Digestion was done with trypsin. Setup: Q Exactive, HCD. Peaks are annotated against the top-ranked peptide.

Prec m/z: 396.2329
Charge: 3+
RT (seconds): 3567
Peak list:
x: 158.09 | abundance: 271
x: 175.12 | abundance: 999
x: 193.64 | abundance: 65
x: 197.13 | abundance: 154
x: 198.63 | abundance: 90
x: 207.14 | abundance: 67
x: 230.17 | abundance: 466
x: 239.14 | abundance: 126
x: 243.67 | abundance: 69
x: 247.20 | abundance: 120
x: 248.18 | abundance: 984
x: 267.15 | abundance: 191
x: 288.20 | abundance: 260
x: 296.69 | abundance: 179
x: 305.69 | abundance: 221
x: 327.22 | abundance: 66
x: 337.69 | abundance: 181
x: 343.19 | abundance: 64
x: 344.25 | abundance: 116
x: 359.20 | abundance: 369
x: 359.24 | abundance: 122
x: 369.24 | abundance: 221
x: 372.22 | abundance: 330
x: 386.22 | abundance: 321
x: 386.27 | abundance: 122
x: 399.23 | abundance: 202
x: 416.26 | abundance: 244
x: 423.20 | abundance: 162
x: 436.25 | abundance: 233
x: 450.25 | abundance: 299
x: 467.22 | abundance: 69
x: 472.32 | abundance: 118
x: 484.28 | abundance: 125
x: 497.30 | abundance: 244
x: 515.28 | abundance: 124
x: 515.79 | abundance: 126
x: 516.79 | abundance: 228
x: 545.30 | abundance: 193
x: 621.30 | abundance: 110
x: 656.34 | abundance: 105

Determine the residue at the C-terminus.
Residue: arginine (R).

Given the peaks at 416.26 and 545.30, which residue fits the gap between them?
A gap of 129.04 fits glutamate (E), residue mass 129.04.

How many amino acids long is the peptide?
Peptide length = 7 residues.

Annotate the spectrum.
y1 +R at 175.12, y2 +L at 288.20, y3 +Q at 416.26, y4 +E at 545.30, b1 +[TMT6plex]-R at 386.27, b1²⁺ at 193.64, b4²⁺ +QQE at 386.22, b5²⁺ +Q at 450.25, y1-NH3 at 158.09, y3-NH3 at 399.23, y5-NH3 at 656.34, b2-NH3 at 497.30, intact tag at 230.17

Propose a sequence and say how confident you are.
[TMT6plex]-RQQEQLR
Estimated confidence: very strong

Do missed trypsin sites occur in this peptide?
The missed-cleavage count is 1, with no cut after R1.

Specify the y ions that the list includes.
y1, y2, y3 and y4.

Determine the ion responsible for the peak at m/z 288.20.
What appears at m/z 288.20 is y2, namely the last 2 residues (LR), charge 1+.